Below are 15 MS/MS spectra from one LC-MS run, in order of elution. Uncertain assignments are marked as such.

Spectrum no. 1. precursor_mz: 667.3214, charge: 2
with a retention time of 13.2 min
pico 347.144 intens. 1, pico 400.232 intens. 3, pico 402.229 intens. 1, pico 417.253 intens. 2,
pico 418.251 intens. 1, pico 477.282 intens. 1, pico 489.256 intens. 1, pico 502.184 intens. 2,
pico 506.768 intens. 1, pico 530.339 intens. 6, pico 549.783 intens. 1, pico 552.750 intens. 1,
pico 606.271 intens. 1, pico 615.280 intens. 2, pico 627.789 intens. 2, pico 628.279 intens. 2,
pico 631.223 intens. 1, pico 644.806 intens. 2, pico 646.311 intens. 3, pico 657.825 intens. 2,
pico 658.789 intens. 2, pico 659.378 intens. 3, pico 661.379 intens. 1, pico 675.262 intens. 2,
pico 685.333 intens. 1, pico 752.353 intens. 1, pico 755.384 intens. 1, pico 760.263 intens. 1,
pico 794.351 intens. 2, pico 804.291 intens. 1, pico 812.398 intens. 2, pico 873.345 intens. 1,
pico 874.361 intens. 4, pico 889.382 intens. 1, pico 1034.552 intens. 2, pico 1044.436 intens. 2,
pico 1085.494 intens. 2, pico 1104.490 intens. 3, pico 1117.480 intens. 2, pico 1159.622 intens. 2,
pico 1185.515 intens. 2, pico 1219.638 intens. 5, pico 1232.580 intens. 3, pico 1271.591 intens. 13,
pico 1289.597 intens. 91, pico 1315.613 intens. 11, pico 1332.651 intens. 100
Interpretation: TKYEEEINKR + an aluminium ion in place of three protons (+23.958 Da) (site open)
Assignment confidence: low
Close rivals: none
Precursor neutral mass: 1332.628 Da
Fragment matches: y3-NH3 (400.232), y3 (417.253), y4 (530.339), y8++ (552.750), y5 (659.378), b5 (675.262), b6 (804.291), y6 (812.398), y8 (1104.490), y9 (1232.580)

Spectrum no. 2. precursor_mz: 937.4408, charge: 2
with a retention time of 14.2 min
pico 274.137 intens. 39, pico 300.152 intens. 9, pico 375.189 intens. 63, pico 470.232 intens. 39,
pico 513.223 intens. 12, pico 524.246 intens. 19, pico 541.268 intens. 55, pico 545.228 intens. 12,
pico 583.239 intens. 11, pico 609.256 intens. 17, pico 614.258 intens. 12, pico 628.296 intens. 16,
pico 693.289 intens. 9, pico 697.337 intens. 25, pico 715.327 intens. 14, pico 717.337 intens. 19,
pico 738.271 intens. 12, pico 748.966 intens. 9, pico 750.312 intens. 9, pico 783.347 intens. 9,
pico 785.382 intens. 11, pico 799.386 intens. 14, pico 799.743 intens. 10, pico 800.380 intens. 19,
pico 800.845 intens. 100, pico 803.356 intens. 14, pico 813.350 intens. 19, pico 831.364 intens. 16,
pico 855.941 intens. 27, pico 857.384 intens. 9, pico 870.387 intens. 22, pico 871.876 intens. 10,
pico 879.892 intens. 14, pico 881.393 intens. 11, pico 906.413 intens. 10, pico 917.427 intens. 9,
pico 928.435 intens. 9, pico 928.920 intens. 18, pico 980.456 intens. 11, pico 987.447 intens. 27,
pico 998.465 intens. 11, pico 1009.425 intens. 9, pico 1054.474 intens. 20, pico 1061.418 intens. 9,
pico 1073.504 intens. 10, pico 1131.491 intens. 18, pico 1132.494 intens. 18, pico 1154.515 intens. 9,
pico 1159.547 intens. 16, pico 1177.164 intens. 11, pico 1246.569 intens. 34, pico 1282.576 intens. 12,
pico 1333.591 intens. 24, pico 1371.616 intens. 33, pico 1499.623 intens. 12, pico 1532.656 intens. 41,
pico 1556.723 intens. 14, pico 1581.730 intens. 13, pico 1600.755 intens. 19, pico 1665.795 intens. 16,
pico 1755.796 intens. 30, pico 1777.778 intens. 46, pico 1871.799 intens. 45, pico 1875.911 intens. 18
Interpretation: AAQQAASSSGQGQQAQTPTG
Assignment confidence: fairly high
Close rivals: none
Precursor neutral mass: 1872.867 Da
Residues the ladder does not order: A1-A5, S9-Q11, G12-A15, P18-G20
Fragment matches: y3 (274.137), TPT internal (300.152), y4 (375.189), b5 (470.232), b6-NH3 (524.246), b6 (541.268), b7 (628.296), b8-H2O (697.337), b8 (715.327), y9-NH3 (870.387), precursor-H2O++ (928.435), precursor-NH3++ (928.920), b11 (987.447), y10-NH3 (998.465), y11-H2O (1054.474), b13-H2O (1154.515), y12 (1159.547), y13 (1246.569), b14-H2O (1282.576), y14 (1333.591), b15 (1371.616), b17 (1600.755)

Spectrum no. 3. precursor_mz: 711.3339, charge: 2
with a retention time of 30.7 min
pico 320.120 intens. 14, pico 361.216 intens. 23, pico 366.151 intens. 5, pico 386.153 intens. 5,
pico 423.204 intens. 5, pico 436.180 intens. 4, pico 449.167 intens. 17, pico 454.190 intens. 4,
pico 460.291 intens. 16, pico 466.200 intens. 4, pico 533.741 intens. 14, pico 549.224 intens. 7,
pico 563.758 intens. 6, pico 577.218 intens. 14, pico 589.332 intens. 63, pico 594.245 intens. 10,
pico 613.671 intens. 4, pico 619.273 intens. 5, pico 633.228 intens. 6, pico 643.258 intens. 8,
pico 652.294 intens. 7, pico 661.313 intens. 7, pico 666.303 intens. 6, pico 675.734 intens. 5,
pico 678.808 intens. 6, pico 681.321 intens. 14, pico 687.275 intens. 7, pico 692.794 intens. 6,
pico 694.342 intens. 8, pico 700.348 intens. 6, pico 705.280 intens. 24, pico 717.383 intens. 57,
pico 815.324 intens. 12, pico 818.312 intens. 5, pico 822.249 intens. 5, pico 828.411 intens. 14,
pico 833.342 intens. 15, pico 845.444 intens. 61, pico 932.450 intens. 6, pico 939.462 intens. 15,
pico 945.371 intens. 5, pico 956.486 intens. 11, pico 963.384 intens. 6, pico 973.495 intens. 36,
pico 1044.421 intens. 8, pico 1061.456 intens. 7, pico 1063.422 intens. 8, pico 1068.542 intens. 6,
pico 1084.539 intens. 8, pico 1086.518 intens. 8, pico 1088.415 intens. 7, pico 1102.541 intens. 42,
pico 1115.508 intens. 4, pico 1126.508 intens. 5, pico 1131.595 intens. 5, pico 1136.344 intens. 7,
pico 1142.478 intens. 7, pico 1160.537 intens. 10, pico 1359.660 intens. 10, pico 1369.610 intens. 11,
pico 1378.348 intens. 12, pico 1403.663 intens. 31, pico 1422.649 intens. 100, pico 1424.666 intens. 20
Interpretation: TW(diox)EQQQEVVSR
Assignment confidence: fairly high
Close rivals: none
Precursor neutral mass: 1420.653 Da
Residues the ladder does not order: T1-W2, S10-R11
Fragment matches: b2 (320.120), y3 (361.216), b3 (449.167), y4 (460.291), a4 (549.224), b4 (577.218), y5 (589.332), y10-NH3++ (652.294), b5-H2O (687.275), b5 (705.280), y6 (717.383), b6-H2O (815.324), y7-NH3 (828.411), b6 (833.342), y7 (845.444), b7-NH3 (945.371), y8-NH3 (956.486), y8 (973.495), b8-NH3 (1044.421), b8 (1061.456), y9-H2O (1084.539), y9 (1102.541), b9 (1160.537)

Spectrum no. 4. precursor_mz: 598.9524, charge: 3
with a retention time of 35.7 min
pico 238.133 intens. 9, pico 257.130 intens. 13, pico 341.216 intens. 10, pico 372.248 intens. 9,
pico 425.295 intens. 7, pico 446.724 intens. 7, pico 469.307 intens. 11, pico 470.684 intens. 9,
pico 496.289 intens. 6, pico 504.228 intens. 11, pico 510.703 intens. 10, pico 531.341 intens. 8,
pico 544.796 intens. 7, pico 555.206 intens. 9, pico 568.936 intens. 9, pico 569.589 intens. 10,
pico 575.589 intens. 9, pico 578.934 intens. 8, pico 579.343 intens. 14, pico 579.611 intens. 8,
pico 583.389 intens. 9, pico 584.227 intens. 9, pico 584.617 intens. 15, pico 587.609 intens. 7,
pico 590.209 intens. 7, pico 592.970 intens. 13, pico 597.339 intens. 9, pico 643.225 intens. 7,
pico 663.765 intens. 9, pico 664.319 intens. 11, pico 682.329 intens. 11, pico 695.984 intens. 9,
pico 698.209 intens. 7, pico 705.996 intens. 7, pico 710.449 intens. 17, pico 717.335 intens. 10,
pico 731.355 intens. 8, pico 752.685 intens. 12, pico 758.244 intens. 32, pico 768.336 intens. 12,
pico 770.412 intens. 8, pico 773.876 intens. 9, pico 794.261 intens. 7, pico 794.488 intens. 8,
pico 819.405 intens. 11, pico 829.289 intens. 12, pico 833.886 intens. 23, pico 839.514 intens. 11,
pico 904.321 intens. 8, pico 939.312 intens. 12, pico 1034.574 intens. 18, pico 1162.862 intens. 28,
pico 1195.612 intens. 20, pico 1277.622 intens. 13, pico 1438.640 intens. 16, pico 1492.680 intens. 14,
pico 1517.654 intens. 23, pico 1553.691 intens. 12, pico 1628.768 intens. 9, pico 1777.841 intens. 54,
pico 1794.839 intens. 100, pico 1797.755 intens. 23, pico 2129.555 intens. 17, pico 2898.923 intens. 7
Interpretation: KIQVLQQQADDAEER plus an aluminium ion in place of three protons (+23.958 Da), site not determined
Assignment confidence: low
Close rivals: none
Precursor neutral mass: 1793.835 Da
Fragment matches: b4 (469.307), y5 (643.225), b6 (710.449), y6 (758.244), y13-H2O++ (768.336), y7 (829.289), y14++ (833.886), y13 (1553.691)

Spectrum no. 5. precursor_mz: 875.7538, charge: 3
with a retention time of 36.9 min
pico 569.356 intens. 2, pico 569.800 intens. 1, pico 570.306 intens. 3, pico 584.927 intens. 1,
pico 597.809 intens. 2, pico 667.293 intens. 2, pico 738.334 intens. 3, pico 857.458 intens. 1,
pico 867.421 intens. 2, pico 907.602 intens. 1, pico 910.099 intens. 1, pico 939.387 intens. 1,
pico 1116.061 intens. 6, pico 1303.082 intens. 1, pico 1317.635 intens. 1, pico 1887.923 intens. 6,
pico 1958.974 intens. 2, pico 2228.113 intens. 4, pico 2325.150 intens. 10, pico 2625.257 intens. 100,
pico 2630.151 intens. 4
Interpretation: GEGGPP(ox)GVAGPP(ox)GGSGPAGPP(ox)GPQGVKGER
Assignment confidence: very low
Close rivals: none
Precursor neutral mass: 2624.240 Da
Fragment matches: y12++ (597.809), b8 (667.293), b9 (738.334), y19++ (867.421), y21 (1887.923), y22 (1958.974), y25 (2228.113), y26 (2325.150), precursor (2625.257)

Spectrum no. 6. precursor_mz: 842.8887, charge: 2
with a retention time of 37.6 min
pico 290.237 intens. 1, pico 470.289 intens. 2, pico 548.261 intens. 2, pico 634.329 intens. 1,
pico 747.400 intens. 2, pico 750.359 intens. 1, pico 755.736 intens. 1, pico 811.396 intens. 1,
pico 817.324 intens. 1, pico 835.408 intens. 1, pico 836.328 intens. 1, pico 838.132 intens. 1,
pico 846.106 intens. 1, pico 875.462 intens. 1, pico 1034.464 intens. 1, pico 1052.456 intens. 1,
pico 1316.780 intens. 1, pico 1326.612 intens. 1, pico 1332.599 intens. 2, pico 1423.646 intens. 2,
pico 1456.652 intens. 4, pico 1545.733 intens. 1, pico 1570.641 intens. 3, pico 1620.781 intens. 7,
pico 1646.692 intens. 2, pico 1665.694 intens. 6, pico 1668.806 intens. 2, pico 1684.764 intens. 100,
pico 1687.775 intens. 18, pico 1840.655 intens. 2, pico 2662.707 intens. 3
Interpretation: IDKLM(diox)IEM(ox)DGTENK
Assignment confidence: low
Close rivals: none
Precursor neutral mass: 1683.763 Da
Fragment matches: b4 (470.289), y5 (548.261), b7 (875.462), y9-H2O (1034.464), y9 (1052.456), y12 (1456.652), precursor (1684.764)

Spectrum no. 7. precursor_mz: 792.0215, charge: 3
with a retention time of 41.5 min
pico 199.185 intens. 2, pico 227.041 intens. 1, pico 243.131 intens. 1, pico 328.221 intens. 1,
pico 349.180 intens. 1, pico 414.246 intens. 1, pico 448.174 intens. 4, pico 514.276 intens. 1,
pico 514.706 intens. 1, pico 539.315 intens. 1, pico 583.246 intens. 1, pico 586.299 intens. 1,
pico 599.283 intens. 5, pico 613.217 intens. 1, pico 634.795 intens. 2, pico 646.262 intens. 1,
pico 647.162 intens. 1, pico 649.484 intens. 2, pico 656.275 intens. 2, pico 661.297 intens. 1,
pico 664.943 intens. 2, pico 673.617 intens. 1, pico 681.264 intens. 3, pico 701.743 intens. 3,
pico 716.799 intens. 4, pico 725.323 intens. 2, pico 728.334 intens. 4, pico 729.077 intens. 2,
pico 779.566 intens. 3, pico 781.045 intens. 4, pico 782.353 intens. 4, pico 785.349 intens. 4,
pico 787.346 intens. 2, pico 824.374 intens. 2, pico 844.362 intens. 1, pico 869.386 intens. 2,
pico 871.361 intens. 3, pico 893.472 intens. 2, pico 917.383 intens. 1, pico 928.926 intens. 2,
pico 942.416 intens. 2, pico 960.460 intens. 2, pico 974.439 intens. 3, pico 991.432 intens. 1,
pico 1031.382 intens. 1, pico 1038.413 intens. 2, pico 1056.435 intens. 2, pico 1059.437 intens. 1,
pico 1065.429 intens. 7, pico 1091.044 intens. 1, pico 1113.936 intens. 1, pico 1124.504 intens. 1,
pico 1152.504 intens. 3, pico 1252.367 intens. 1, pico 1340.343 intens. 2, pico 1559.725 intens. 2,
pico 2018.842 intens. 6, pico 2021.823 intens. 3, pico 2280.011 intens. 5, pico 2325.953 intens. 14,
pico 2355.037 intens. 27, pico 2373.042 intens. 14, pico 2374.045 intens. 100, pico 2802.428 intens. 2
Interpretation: LLEGEDAHLSSQQASGQSYSSR with an aluminium ion in place of three protons (+23.958 Da); the site is not settled
Assignment confidence: low
Close rivals: none
Precursor neutral mass: 2373.043 Da
Fragment matches: a3 (328.221), y3 (349.180), y5 (599.283), y19+++ (673.617), b6 (681.264), b15-NH3++ (787.346), b16++ (824.374), b8-H2O (871.361), y9 (942.416), y20-H2O++ (1065.429), y19 (2018.842), precursor (2374.045)

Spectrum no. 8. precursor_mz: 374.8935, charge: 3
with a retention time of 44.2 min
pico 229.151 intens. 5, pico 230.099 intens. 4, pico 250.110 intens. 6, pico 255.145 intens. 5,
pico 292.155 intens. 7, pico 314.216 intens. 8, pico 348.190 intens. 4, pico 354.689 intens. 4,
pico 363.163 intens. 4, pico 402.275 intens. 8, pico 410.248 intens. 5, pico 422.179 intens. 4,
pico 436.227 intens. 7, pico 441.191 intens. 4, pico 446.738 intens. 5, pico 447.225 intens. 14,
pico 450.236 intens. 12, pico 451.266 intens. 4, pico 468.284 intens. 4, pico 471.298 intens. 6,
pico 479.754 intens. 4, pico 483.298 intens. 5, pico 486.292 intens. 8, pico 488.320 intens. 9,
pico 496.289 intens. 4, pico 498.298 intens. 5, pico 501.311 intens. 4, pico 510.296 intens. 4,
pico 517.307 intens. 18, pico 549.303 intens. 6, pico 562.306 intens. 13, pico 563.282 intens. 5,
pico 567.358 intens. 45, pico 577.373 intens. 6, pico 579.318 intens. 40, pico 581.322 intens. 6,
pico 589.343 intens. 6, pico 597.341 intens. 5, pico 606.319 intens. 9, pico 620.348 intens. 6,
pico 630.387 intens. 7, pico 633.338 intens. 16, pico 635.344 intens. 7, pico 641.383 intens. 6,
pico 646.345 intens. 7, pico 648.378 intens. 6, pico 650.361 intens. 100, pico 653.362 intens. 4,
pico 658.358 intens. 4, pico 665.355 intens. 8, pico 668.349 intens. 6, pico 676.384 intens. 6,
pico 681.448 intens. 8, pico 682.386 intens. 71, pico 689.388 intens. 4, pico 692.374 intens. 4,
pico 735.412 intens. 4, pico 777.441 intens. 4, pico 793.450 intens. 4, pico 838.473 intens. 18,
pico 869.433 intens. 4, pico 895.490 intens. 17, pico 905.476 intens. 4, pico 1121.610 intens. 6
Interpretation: VKGGVDVT(-h2o)LPR
Assignment confidence: fairly high
Close rivals: none
Precursor neutral mass: 1121.659 Da
Residues the ladder does not order: V1-K2, G4-V5, T8-R11
Fragment matches: y2-NH3 (255.145), y4-NH3 (451.266), y4 (468.284), y5 (567.358), y6-NH3 (665.355), y6 (682.386), y8 (838.473), y9 (895.490)

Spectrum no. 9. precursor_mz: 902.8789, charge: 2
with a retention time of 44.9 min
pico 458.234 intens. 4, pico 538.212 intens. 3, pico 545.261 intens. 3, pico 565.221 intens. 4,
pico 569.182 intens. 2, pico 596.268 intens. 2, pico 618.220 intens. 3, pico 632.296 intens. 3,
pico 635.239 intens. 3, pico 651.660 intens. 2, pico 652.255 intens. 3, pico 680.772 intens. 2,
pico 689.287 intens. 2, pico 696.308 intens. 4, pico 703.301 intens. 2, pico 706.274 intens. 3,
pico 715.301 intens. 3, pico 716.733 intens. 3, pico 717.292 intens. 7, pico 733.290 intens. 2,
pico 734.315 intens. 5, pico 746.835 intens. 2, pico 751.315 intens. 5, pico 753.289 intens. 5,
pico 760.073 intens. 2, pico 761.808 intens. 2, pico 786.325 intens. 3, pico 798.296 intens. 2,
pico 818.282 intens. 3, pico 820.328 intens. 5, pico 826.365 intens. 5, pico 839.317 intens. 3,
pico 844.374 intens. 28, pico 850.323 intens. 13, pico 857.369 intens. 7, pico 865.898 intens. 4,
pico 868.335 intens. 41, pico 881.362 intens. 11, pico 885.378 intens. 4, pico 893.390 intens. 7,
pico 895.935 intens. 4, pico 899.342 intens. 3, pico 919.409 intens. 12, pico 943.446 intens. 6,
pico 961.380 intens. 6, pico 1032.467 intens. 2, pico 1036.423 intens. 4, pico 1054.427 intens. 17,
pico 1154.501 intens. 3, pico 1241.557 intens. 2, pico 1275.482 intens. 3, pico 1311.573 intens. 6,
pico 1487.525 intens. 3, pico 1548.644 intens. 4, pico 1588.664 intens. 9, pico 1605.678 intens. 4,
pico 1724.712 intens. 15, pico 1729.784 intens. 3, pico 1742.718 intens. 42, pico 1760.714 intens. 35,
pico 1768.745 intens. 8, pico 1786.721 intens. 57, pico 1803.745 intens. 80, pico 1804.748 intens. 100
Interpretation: none found
Precursor neutral mass: 1803.743 Da

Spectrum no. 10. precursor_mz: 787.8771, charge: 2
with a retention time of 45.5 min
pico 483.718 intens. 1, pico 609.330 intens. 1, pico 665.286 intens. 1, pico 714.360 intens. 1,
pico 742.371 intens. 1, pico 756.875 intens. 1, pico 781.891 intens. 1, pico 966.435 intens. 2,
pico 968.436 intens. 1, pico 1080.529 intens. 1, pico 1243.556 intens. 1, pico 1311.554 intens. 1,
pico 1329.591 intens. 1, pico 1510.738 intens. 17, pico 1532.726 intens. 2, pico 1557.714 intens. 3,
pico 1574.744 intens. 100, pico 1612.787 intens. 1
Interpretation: M(ox)LREYQELM(diox)SVK
Assignment confidence: very low
Close rivals: none
Precursor neutral mass: 1573.740 Da
Fragment matches: b7++ (483.718), y5 (609.330), b10++ (665.286), y11++ (714.360), b7 (966.435), b10-H2O (1311.554), b10 (1329.591), precursor (1574.744)

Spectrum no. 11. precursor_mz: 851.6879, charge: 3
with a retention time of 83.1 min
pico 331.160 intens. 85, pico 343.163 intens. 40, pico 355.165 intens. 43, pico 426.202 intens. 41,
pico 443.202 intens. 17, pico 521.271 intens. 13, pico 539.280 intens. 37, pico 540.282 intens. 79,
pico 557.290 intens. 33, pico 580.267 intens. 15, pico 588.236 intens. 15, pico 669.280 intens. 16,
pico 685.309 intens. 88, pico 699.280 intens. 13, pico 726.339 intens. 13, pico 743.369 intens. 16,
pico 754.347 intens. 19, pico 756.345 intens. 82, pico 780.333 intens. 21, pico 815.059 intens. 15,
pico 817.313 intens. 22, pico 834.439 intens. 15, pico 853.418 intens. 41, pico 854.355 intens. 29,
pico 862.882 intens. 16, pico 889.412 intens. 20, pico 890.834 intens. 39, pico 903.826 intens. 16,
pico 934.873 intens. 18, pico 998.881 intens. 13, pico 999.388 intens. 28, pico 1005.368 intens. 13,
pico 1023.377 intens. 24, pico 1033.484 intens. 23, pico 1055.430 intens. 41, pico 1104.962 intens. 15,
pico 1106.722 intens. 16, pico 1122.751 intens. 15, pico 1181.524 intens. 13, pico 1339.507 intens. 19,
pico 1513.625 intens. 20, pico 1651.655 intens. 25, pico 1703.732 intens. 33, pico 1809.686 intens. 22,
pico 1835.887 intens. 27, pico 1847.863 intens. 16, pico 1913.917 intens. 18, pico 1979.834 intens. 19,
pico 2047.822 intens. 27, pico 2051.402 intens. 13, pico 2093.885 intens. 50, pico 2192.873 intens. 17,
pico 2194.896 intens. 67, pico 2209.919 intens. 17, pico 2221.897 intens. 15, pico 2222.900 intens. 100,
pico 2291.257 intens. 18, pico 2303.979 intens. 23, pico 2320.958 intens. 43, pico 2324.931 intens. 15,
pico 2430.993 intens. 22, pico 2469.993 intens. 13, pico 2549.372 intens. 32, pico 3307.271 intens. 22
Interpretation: DNLTLWTADNAGEEGGEAPQEPQS with an aluminium ion in place of three protons (+23.958 Da) (unlocalised)
Assignment confidence: low
Close rivals: none
Precursor neutral mass: 2552.042 Da
Fragment matches: y3 (331.160), b3 (343.163), b4-H2O (426.202), b5-H2O (539.280), b5 (557.290), PQEPQ internal (580.267), y6 (685.309), b6-NH3 (726.339), b6 (743.369), y7 (756.345), y10-H2O (1005.368), y10 (1023.377), b14-NH3 (1513.625), b20 (2093.885), y21-H2O (2192.873), a21 (2194.896), b21 (2222.900), b23-NH3 (2430.993)

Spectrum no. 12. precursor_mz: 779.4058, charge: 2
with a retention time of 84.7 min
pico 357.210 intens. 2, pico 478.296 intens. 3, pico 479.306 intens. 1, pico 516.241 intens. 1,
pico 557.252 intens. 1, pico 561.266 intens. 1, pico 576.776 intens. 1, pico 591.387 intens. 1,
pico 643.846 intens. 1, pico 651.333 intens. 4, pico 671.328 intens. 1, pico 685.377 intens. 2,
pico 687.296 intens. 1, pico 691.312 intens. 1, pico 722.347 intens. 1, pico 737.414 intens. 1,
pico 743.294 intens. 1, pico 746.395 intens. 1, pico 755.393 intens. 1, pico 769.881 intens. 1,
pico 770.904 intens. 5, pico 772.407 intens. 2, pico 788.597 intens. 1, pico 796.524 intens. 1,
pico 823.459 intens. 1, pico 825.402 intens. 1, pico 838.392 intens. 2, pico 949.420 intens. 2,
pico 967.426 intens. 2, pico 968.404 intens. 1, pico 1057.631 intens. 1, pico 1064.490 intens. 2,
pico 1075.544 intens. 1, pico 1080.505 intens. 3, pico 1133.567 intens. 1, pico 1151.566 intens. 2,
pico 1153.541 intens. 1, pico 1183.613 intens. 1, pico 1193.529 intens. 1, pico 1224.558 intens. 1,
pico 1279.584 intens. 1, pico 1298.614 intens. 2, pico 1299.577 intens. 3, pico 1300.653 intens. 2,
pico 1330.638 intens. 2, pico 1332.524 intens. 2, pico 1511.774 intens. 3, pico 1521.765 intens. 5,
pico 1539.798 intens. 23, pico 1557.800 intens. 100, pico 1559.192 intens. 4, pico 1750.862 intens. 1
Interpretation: KVESLQEEIAFLK plus an aluminium ion in place of three protons (+23.958 Da), site not determined
Assignment confidence: low
Close rivals: none
Precursor neutral mass: 1556.797 Da
Fragment matches: b3 (357.210), y4 (478.296), y5 (591.387), b6 (685.377), precursor-NH3++ (770.904), b7 (838.392), b8-H2O (949.420), b8 (967.426), b9 (1080.505), b10 (1151.566), y10-H2O (1183.613), b11 (1298.614), y11 (1330.638), precursor (1557.800)

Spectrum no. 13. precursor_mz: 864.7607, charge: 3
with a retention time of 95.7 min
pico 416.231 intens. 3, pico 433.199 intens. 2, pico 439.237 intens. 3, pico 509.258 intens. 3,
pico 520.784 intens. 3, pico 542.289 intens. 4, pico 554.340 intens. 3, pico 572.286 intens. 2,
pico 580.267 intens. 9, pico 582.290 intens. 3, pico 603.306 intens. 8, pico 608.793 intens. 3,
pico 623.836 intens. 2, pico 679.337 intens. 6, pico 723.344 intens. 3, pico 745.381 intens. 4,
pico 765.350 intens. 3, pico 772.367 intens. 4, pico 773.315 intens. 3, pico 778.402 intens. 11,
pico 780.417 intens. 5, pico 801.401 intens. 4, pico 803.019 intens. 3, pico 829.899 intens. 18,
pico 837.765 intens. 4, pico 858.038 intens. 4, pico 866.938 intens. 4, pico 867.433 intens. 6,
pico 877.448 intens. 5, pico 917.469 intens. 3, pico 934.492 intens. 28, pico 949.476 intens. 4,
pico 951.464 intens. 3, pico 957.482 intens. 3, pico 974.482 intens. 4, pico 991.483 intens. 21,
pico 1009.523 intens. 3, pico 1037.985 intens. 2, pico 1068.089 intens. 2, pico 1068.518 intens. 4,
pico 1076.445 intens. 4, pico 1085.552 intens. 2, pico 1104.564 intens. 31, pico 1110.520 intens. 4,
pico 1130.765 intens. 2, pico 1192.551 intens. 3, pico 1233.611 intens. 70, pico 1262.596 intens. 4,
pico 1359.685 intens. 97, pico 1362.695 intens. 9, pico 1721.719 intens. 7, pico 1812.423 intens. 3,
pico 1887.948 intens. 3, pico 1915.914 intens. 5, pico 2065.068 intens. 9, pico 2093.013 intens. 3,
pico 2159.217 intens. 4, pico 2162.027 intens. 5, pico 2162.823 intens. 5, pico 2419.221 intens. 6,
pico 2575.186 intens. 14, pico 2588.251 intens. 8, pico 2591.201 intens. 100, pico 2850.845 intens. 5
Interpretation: SSGLKGM(ox)SLNLEPDNVGVVVFGNDK
Assignment confidence: fairly high
Close rivals: none
Precursor neutral mass: 2591.260 Da
Residues the ladder does not order: S1-L9, P13-D14, N15-V16, G22-K25
Fragment matches: y4 (433.199), y8++ (439.237), y5 (580.267), b12-NH3++ (608.793), y6 (679.337), b14++ (723.344), y7 (778.402), y15++ (801.401), b16++ (829.899), b9 (877.448), y9-NH3 (917.469), y9 (934.492), y18-H2O++ (949.476), b19++ (957.482), b10 (991.483), b11 (1104.564), b12 (1233.611), y13 (1359.685)

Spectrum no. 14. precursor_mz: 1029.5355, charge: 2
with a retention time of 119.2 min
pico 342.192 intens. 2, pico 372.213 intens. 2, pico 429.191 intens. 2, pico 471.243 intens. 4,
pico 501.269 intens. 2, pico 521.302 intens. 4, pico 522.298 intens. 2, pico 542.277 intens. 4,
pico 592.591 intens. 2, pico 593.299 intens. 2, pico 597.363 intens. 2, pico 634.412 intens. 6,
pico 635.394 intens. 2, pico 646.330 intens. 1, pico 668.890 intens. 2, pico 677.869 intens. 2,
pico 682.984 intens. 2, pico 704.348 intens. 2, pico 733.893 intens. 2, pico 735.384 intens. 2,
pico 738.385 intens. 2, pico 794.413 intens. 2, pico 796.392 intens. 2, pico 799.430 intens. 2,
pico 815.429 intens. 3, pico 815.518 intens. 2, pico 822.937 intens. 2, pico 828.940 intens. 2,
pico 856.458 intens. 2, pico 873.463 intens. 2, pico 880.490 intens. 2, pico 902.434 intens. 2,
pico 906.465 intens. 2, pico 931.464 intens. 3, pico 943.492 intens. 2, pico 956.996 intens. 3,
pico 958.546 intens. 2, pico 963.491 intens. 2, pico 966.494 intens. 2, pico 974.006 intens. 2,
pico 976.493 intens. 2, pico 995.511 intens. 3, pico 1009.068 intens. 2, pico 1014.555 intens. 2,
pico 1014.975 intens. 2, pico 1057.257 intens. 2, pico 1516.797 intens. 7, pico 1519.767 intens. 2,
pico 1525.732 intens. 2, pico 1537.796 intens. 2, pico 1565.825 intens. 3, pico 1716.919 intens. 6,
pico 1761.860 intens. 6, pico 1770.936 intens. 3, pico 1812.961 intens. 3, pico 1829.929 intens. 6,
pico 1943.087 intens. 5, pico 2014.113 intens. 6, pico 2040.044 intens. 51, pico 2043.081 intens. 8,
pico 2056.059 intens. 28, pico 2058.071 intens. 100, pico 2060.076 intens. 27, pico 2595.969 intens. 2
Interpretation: not identified
Precursor neutral mass: 2057.056 Da

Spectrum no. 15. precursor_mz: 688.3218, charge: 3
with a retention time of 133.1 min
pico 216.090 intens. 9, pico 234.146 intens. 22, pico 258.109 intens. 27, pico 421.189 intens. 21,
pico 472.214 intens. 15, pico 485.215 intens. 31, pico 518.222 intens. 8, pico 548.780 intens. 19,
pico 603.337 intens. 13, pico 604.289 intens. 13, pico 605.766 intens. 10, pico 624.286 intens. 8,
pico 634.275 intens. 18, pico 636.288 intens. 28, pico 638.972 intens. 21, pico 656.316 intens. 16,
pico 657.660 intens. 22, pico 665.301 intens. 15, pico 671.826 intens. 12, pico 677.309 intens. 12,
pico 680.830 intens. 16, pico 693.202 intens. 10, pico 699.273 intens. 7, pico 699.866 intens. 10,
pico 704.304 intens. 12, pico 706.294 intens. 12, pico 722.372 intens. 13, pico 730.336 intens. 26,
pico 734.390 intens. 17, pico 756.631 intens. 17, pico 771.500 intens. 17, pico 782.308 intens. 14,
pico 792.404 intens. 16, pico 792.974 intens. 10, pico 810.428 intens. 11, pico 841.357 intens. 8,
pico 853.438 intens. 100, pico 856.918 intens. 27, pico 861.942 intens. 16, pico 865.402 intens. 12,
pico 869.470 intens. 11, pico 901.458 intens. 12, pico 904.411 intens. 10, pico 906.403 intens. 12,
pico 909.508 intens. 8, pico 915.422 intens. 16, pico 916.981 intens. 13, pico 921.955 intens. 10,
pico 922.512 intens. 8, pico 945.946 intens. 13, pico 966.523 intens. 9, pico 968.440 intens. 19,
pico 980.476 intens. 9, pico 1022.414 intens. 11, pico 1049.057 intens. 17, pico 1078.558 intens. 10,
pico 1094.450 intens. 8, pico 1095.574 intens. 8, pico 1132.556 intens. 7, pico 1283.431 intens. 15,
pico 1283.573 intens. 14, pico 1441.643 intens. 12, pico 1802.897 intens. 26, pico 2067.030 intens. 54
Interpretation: NM(ox)AEQIIQEIYSQIQSK and an aluminium ion in place of three protons (+23.958 Da), position not fixed by the fragments
Assignment confidence: low
Close rivals: none
Precursor neutral mass: 2061.944 Da
Fragment matches: y2 (234.146), y5 (603.337), y10++ (624.286), y11-H2O++ (671.826), y11++ (680.830), y13-H2O++ (792.404), y7 (853.438), y14-H2O++ (856.918), y15++ (901.458), y8 (966.523)

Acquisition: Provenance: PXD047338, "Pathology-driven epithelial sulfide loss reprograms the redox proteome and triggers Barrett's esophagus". Sampled organism(s): Homo sapiens. Sample details: material: esophageal biopsy. The digest was prepared with trypsin. The mass spectrometer was timsTOF Pro 2.